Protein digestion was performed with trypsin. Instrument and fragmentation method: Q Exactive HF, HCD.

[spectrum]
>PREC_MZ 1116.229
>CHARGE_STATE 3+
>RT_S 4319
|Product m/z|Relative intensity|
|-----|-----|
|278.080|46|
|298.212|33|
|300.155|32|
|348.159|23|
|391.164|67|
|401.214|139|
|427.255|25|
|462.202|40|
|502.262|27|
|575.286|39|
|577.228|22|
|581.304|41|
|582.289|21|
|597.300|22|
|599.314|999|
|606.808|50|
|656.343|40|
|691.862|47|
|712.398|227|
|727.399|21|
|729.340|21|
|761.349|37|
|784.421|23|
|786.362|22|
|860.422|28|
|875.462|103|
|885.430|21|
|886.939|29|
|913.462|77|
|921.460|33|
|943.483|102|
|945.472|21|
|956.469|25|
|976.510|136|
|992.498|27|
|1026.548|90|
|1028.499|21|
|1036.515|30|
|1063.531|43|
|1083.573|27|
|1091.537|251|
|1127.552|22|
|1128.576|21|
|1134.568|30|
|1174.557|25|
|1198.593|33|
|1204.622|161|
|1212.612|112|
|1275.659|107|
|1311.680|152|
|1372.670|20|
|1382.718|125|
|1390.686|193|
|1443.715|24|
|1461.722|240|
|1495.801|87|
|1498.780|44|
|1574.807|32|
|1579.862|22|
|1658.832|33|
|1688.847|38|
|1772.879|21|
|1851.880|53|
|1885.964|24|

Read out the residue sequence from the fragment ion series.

Precursor: m/z 1116.229; charge: 3+; neutral mass: 3345.665 Da.

With water plus a proton (19.018) as the starting point, the y ladder from the C-terminus reads:
y(n) 401.214: +382.196 = an unassigned stretch
y(n) 502.262: +101.048 = T
y(n) 712.398: +210.136 = possibly L/I + P (order not shown)
y(n) 875.462: +163.064 = Y
y(n) 976.510: +101.048 = T
y(n) 1091.537: +115.027 = D
y(n) 1204.622: +113.085 = L/I
y(n) 1275.659: +71.037 = A
y(n) 1390.686: +115.027 = D
y(n) 1461.722: +71.036 = A
y(n) 1574.807: +113.085 = L/I
y(n) 1688.847: +114.040 = N
y(n) 1851.880: +163.033 = M(+31.99)
Step from the last y ion to MH+: 1494.79 = an unassigned stretch

b-ion ladder, read starting at the N-terminus, from a single proton (1.007):
b(n) 298.212: +297.205 = an unassigned stretch
b(n) 427.255: +129.043 = E
b(n) 727.399: +300.144 = an unassigned stretch
b(n) 784.421: +57.022 = G
b(n) 913.462: +129.041 = E
b(n) 1026.548: +113.086 = L/I
b(n) 1083.573: +57.025 = G
b(n) 1212.612: +129.039 = E
b(n) 1311.680: +99.068 = V
b(n) 1382.718: +71.038 = A
b(n) 1495.801: +113.083 = L/I
b(n) 1658.832: +163.031 = M(+31.99)
b(n) 1772.879: +114.047 = N
b(n) 1885.964: +113.085 = L/I

Partial sequence: [297.205 Da]E[300.144 Da]GELGEVALM[+31.9898]NLADALDTY[210.136 Da]T[382.196 Da]. Read L as L or I.

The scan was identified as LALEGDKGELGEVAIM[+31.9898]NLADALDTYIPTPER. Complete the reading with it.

Gap 297.205 -> LAL (297.205)
Gap 300.144 -> GDK (300.143)
Gap 210.136 -> IP (210.137)
Gap 382.196 -> PER (382.196)
The whole peptide comes to 3345.665 Da, against 3345.665 measured.

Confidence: very likely, 90%
Interpreted peaks: 1091.54 y9 | 1461.72 y13 | 712.40 y6 | 1390.69 y12 | 1204.62 y10 | 1311.68 b13 | 401.21 y3 | 976.51 y8 | 1382.72 b14 | 1212.61 b12 | 1275.66 y11 | 875.46 y7 | 943.48 b18++ | 1026.55 b10 | 1495.80 b15 | 913.46 b9 | 391.16 internal IM[+31.9898]N | 1851.88 y16 | 606.81 b12++ | 691.86 b14++ | 278.08 internal M[+31.9898]N | 656.34 b13++ | 462.20 internal AIM[+31.9898]N | 1688.85 y15 | 1658.83 b16 | 298.21 b3 | 1574.81 y14 | 300.16 internal LEG | 1036.52 b20++ | 886.94 b17++ | 502.26 y4 | 1083.57 b11 | 427.26 b4 | 1885.96 b18 | 1443.72 y13-H2O | 348.16 internal AIM[+31.9898] | 784.42 b8 | 727.40 b7 | 1772.88 b17 | 1128.58 b22++ | 582.29 y5-NH3 | 1372.67 y12-H2O